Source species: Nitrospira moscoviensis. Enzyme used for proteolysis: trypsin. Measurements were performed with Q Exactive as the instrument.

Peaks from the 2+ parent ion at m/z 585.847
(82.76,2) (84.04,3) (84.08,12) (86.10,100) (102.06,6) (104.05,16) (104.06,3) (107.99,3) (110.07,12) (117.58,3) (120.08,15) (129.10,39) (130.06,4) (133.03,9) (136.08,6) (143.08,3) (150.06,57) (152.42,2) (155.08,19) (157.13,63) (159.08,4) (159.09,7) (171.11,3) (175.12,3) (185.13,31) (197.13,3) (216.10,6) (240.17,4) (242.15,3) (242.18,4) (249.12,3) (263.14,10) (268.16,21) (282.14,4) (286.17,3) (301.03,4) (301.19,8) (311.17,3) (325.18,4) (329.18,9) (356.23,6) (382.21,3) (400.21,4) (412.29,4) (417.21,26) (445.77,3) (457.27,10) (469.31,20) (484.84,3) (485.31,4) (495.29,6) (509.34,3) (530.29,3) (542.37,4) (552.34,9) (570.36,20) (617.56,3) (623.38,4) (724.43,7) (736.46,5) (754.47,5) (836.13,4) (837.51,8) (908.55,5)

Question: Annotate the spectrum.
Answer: [(150.06, "y1+ +M"), (263.14, "y2+ +L"), (417.21, "y4+ +PG"), (530.29, "y5+ +I"), (185.13, "b2+ +AL"), (286.17, "b3+ +T"), (400.21, "b5+ +GG"), (754.47, "b8+ +LKI"), (908.55, "b10+ +PG"), (268.16, "b3-H2O+"), (325.18, "b4-H2O+"), (382.21, "b5-H2O+"), (495.29, "b6-H2O+"), (623.38, "b7-H2O+"), (736.46, "b8-H2O+"), (445.77, "b10-H2O++"), (157.13, "a2+"), (155.08, "int PG"), (159.08, "int TG"), (171.11, "int GL"), (216.10, "int TGG"), (242.18, "int LK"), (329.18, "int LTGG"), (356.23, "int GGLK"), (84.08, "immonium K-NH3"), (86.10, "immonium L/I"), (104.05, "immonium M")]

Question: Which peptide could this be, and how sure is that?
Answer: ALTGGLKIPGLM (confidence 0.99)

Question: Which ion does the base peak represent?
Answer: The peak at m/z 86.10 is the ion immonium L/I, which here means the immonium ion of leucine or isoleucine.

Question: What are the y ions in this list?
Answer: y1, y2, y4 and y5.